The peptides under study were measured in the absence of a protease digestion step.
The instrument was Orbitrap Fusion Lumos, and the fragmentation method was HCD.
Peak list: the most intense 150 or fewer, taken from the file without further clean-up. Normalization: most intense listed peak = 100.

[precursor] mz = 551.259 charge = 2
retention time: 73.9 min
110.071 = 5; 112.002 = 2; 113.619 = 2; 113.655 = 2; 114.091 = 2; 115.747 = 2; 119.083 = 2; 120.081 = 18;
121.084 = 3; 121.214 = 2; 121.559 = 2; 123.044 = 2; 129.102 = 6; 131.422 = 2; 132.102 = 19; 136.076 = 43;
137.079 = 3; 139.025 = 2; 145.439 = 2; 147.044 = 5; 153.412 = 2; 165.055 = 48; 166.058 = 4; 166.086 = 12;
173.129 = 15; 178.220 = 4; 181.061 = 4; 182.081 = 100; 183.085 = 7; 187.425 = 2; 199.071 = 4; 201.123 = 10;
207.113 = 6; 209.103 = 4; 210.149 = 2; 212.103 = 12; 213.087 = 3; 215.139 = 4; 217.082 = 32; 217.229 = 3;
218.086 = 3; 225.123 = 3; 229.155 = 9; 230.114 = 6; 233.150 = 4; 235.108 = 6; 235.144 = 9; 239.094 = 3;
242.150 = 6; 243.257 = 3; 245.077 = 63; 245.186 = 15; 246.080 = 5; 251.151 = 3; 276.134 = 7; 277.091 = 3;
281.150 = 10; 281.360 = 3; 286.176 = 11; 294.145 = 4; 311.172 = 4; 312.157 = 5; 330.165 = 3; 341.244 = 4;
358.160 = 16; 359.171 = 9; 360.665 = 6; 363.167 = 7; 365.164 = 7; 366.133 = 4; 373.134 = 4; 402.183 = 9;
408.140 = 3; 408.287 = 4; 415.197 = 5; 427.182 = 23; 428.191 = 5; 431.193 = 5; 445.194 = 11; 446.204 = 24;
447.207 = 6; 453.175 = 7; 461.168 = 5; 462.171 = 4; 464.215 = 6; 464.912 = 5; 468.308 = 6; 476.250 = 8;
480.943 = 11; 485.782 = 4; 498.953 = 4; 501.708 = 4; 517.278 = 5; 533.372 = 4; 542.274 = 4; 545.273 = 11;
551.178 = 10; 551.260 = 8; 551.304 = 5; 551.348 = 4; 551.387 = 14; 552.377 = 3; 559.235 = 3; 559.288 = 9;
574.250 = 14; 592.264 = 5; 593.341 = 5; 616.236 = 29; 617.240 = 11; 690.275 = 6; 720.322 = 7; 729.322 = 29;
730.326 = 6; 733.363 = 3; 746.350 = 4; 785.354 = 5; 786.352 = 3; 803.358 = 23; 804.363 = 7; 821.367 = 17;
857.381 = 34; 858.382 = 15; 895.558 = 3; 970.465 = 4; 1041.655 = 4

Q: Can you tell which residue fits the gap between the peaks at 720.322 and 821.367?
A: The gap is 101.045, which matches threonine (T), residue mass 101.048.

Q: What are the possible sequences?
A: DEISFQTVY
Reliability: near certain

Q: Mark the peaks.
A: 182.081 (y1) | 245.077 (b2) | 136.076 (imm. Y) | 217.082 (a2) | 427.182 (b4-H2O) | 803.358 (b7-H2O) | 120.081 (imm. F) | 821.367 (b7) | 358.160 (b3) | 574.250 (b5-H2O) | 445.194 (b4) | 281.150 (y2) | 551.260 (precursor++) | 476.250 (internal-ISFQ) | 363.167 (internal-SFQ) | 183.085 (y1 isotope) | 804.363 (b7-H2O isotope) | 720.322 (b6) | 464.215 (internal-SFQT) | 246.080 (b2 isotope) | 592.264 (b5) | 330.165 (a3) | 218.086 (a2 isotope) | 137.079 (imm. Y isotope) | 121.084 (imm. F isotope)
Further peaks fit a co-eluting peptide: AHDEYLQLL (2+), giving 132.102 (y1) | 209.103 (b2) | 245.186 (y2) | 453.175 (b4) | 616.236 (b5) | 729.322 (b6) | 857.381 (b7) | 970.465 (b8)